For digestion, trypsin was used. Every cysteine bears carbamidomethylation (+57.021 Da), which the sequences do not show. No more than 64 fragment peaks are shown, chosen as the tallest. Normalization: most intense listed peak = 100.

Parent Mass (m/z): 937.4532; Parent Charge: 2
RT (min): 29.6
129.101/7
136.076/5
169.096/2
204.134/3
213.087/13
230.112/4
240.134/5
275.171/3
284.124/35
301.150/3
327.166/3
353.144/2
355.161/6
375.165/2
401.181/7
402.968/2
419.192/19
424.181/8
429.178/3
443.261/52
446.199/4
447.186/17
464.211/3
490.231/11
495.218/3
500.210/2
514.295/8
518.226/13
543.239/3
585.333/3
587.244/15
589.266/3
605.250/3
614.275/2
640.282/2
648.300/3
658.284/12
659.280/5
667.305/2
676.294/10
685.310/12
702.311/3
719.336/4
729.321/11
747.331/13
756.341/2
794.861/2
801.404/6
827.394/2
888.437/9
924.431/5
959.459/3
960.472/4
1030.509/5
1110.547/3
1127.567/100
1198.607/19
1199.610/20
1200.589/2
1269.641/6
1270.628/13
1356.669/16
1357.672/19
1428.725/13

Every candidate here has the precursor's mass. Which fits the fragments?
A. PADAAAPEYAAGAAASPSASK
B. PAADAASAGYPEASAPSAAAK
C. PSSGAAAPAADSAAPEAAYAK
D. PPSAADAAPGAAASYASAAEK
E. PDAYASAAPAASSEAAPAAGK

(E)
Compare the matched b and y ions: 3 for A, 3 for B, 0 for C, 0 for D and 19 for E.

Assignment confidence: 0.99
Fragment ions: 1127.57 (y13+), 443.26 (y5+), 284.12 (b3+), 1199.61 (y14+ 13C), 1198.61 (y14+), 419.19 (a4+), 1357.67 (y16+ 13C), 447.19 (b4+), 1356.67 (y16+), 587.24 (b6-H2O+), 213.09 (b2+), 518.23 (b5+), 747.33 (b8+), 658.28 (b7-H2O+), 729.32 (b8-H2O+), 490.23 (a5+), 676.29 (b7+), 888.44 (y10+), 514.30 (y6+), 129.10 (y1-H2O+), 801.40 (y9+), 1269.64 (y15+), 136.08 (imm. Y), 1030.51 (y12+), 240.13 (internal AAP), 719.34 (a8+), 230.11 (internal ASA), 327.17 (internal SAAP), 585.33 (y7+), 543.24 (internal PAASSE), 301.15 (internal ASAA), 429.18 (b4-H2O+), 648.30 (a7+), 204.13 (y2+), 605.25 (b6+), 275.17 (y3+), 1110.55 (y13-NH3+), 500.21 (b5-H2O+), 169.10 (internal AP)